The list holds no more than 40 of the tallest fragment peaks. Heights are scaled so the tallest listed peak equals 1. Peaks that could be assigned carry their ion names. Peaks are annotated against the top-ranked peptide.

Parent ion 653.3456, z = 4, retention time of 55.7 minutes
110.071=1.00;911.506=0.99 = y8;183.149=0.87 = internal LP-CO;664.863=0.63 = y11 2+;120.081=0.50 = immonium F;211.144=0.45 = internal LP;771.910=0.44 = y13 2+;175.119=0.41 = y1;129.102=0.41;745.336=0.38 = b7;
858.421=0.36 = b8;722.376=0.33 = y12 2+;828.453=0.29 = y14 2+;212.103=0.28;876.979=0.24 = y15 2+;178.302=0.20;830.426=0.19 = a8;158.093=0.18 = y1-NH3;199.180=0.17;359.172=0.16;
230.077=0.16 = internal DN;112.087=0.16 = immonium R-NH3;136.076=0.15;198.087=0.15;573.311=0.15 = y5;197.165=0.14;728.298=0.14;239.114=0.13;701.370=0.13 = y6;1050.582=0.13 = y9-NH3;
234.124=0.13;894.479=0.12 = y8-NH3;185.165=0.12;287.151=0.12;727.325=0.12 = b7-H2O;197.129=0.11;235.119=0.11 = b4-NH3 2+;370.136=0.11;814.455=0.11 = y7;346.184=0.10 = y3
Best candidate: KLEDDSGLPLVDNFRPLQNLNGR (prob. 99%)
Calculated monoisotopic mass: 2609.3562 Da
Explained intensity: 68%
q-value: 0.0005
Protein match: Carbonic anhydrase (O3P69_006338, A0AAW0U2T6)
Taxon: Scylla paramamosain
Order taken from the database: K1-G7, N13-R15, N19-L20, N21-G22

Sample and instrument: The sample material stems from Scylla paramamosain. Label-free proteomics of mud crab gills to study responses to low (5 ppt) and high (33 ppt) salinity compared with 25 ppt control, after 6 hours and 10 days of exposure. Three individuals per group were sampled. Digested with trypsin. Fragmentation: HCD; instrument: Orbitrap Fusion Lumos.